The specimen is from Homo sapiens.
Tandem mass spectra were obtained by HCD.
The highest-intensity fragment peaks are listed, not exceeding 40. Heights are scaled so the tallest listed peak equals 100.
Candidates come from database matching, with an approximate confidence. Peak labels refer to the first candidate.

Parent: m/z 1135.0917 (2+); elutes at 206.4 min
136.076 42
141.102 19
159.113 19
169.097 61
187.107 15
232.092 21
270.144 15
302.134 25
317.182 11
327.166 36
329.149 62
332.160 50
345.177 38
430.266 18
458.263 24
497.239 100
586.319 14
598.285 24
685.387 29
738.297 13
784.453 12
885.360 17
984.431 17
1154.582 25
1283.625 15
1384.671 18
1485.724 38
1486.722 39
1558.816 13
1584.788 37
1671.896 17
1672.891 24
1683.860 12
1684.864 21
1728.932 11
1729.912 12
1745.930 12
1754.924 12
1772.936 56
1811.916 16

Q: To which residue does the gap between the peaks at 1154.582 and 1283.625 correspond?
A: It works out to 129.043, which fits glutamate (E) (residue mass 129.043).

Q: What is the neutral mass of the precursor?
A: 2268.169 Da, the result of (m/z minus 1.00728) times 2.

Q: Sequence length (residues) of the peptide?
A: It has 21 residues.

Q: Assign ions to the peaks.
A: 329.15 is y2 +YF, 497.24 is y4 +PA, 598.29 is y5 +T, 1154.58 is y10, 1283.63 is y11 +E, 1384.67 is y12 +T, 1485.72 is y13 +T, 1584.79 is y14 +V, 1683.86 is y15 +V, 1811.92 is y16 +Q, 232.09 is b3 +SGS, 345.18 is b4 +L, 458.26 is b5 +I, 586.32 is b6 +Q, 685.39 is b7 +V, 784.45 is b8 +V, 1558.82 is b15, 1671.90 is b16 +L, 1772.94 is b17 +T, 327.17 is b4-H2O, 1754.92 is b17-H2O, 317.18 is a4, 430.27 is a5, 141.10 is internal PA-CO, 169.10 is internal PA, 270.14 is internal TPA, 332.16 is internal PAY, 136.08 is Imm-Y, 1486.72 is y13 isotope, 1672.89 is b16 isotope, 1684.86 is y15 isotope

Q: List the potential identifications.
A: {"SGSLIQVVTTEGRTELTPAYF": "secure"}